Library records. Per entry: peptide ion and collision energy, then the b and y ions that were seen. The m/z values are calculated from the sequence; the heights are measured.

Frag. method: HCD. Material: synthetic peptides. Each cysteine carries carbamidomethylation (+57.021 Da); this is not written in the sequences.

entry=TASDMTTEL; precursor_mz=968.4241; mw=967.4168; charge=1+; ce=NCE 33
#mz,height,annotation
375.151,100,b4
173.092,64,b2
506.192,33,b5
260.124,16,b3
261.145,10,y2
607.239,10,b6
362.192,9,y3
708.287,4,b7
837.329,4,b8
132.102,3,y1
463.240,3,y4

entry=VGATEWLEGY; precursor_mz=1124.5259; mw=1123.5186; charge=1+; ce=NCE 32
#mz,height,annotation
644.304,100,b6
757.388,98,b7
458.225,77,b5
886.430,40,b8
182.081,37,y1
667.309,37,y5
329.182,31,b4
228.134,30,b3
368.145,29,y3
239.103,21,y2
481.229,16,y4
157.097,15,b2
943.452,11,b9

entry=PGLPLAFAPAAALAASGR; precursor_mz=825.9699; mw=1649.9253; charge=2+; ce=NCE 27
#mz,height,annotation
884.495,100,y10
692.391,84,y15++
1102.600,51,y12
955.532,44,y11
549.340,28,b6
1173.637,28,y13
767.445,27,b8
1383.774,25,y15
268.166,21,b3
696.408,18,b7
478.302,13,b5
155.081,12,b2
748.933,9,y16++
365.218,7,b4
1286.722,7,y14
645.368,4,y7
461.247,3,y5
319.172,2,y3
390.210,2,y4
574.331,2,y6
716.405,2,y8
787.442,2,y9
1190.693,1,b13
1261.730,1,b14

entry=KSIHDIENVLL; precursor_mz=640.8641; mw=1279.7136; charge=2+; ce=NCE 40
#mz,height,annotation
937.474,100,b8
581.304,73,b5
469.241,56,b8++
245.186,50,y2
823.431,45,b7
694.388,41,b6
466.277,35,b4
412.219,29,b7++
132.102,28,y1
1036.542,27,b9
291.156,20,b5++
347.698,17,b6++
518.775,13,b9++

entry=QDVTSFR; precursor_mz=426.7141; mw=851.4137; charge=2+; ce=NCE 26
#mz,height,annotation
510.267,100,y4
609.336,58,y5
409.219,14,y3
244.093,13,b2
175.119,5,y1
343.161,5,b3
322.187,4,y2
305.171,3,y5++

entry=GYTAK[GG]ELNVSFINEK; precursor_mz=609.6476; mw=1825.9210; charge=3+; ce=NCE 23
#mz,height,annotation
737.383,100,y6
803.925,71,y13++
650.351,30,y5
753.402,28,y12++
717.883,25,y11++
836.451,21,y7
221.092,18,b2
991.484,16,b8
503.282,15,y4
950.494,15,y8
322.140,12,b3
390.198,10,y3
545.780,9,b9++
496.246,8,b8++
877.441,6,b7
418.729,5,y7++
532.293,5,y9++
635.315,5,b5
764.357,5,b6
1063.578,4,y9
369.195,3,y6++
1090.553,3,b9
1192.621,3,y10
147.113,2,y1
325.679,2,y5++
475.751,2,y8++

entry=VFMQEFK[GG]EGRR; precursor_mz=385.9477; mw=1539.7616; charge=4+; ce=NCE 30
#mz,height,annotation
582.299,100,y8++
647.820,49,y9++
518.270,42,y7++
453.749,29,y6++
380.215,14,y5++
175.119,11,y1
247.144,10,b2
194.624,7,y3++
259.146,3,y4++
388.242,3,y3
130.085,2,y3+++
378.185,1,b3

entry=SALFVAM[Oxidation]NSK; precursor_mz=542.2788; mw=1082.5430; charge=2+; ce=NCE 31
#mz,height,annotation
665.329,100,y6
812.397,88,y7
566.260,78,y5
272.160,54,b3
159.076,38,b2
147.113,15,y1
495.223,15,y4
925.481,15,y8
419.229,12,b4
348.188,9,y3
406.702,5,y7++
463.244,5,y8++
518.297,4,b5
234.145,3,y2
333.168,2,y6++
589.334,2,b6
736.370,2,b7
937.445,2,b9